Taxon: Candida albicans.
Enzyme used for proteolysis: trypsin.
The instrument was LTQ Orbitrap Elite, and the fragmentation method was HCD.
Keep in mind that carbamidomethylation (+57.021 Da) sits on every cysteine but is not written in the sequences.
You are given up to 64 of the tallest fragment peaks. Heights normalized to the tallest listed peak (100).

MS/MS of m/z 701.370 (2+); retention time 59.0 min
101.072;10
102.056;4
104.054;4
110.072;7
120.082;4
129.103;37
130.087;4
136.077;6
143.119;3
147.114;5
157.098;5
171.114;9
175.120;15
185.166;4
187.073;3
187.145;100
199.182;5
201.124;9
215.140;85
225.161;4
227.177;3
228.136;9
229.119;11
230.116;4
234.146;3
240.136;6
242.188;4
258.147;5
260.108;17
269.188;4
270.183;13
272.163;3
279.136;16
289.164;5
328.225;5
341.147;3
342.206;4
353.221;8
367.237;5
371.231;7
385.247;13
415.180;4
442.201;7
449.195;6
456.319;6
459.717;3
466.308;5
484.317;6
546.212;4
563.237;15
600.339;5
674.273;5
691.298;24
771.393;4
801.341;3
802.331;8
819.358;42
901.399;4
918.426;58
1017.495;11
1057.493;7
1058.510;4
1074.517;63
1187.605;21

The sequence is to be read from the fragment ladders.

A precursor at m/z 701.370 with charge 2+ means a neutral mass of 1400.725 Da.

y series, C-terminal end first, starting from the mass of water plus a proton (19.018):
y1 175.120: +156.102 = R
y2 289.164: +114.044 = N
y3 449.195: +160.031 = C(+57.02)
y4 563.237: +114.042 = N
y5 691.298: +128.061 = Q
y6 819.358: +128.060 = Q
y7 918.426: +99.068 = V
y8 1017.495: +99.069 = V
y9 1074.517: +57.022 = G
y10 1187.605: +113.088 = L/I
The whole peptide (MH+) lies 214.13 above the last y ion, matching a gap that may be L/I + T (this step gives no order)

b series (read from the N-terminus; start 1.007, a proton):
b2 215.140: +214.133 = a gap that may be L/I + T (this step gives no order)
b3 328.225: +113.085 = L/I
b4 385.247: +57.022 = G
b5 484.317: +99.070 = V

These steps get as far as (214.133 Da)LGVVQQNCNR, leaving the gaps open. L = Leu or Ile.

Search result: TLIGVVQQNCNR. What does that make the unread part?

TL accounts for the 214.133 gap (calc. 214.132).
Whole peptide: calculated 1400.719 Da, measured 1400.725.

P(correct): 99%
Peak identities: 101.072 is immonium Q, 129.103 is int(GV-28), 143.119 is int(IG-28), 157.098 is int(GV), 171.114 is int(IG), 175.120 is y1, 187.145 is a2, 199.182 is int(LI-28), 215.140 is b2, 227.177 is int(LI), 228.136 is int(VQ), 270.183 is int(IGV), 289.164 is y2, 328.225 is b3, 367.237 is b4-18, 385.247 is b4, 449.195 is y3, 456.319 is a5, 459.717 is y7^2, 466.308 is b5-18, 484.317 is b5, 546.212 is y4-17, 563.237 is y4, 674.273 is y5-17, 691.298 is y5, 802.331 is y6-17, 819.358 is y6, 901.399 is y7-17, 918.426 is y7, 1017.495 is y8, 1057.493 is y9-17, 1074.517 is y9, 1187.605 is y10